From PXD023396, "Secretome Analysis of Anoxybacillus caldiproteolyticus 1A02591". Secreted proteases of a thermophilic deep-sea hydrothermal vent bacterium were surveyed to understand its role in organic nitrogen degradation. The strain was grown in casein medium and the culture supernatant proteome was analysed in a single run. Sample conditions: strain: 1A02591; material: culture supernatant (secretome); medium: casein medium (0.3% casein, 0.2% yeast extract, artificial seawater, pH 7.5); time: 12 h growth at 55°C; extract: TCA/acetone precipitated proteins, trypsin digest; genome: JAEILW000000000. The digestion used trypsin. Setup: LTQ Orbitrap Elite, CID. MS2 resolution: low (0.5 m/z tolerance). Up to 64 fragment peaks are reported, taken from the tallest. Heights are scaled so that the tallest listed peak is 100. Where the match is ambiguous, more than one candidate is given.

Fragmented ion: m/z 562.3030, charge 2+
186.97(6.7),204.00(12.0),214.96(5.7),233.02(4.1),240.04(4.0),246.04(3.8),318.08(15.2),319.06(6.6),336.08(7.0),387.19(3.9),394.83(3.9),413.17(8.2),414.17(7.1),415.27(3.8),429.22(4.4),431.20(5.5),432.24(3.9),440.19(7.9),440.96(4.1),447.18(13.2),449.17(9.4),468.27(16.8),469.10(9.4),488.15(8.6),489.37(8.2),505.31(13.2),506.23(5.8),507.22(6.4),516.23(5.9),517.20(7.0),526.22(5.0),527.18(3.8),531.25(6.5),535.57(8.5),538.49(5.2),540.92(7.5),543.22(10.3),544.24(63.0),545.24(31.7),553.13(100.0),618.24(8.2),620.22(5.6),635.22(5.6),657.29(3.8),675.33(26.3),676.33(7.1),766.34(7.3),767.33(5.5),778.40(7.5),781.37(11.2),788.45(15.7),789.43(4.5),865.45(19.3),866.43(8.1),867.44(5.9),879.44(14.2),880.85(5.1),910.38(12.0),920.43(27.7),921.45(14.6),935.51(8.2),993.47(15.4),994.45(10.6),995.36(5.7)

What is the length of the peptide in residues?
10 amino acid residues.

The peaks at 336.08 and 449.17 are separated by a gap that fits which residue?
Between the peaks lies a gap of 113.09, matching leucine or isoleucine (L/I), for which the residue mass is 113.08.

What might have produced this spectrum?
STFIIDKDGK, probability 0.99

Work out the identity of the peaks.
553.13 precursor-H2O 2+ | 544.24 b5-H2O | 920.43 b8 | 675.33 y6 | 468.27 y8 2+ | 788.45 y7 | 318.08 b3-H2O | 921.45 b8 isotope | 447.18 y4 | 204.00 y2 | 449.17 b4 | 935.51 y8 | 676.33 y6 isotope | 336.08 b3 | 186.97 y2-NH3 | 431.20 b4-H2O | 789.43 y7 isotope | 429.22 y4-H2O | 657.29 y6-H2O

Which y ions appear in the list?
y2, y4, y6, y7 and y8.

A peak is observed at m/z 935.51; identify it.
m/z 935.51 represents y8, namely the last 8 residues (FIIDKDGK), charge 1+.

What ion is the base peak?
m/z 553.13 is identified as precursor-H2O 2+, representing the whole peptide after loss of water.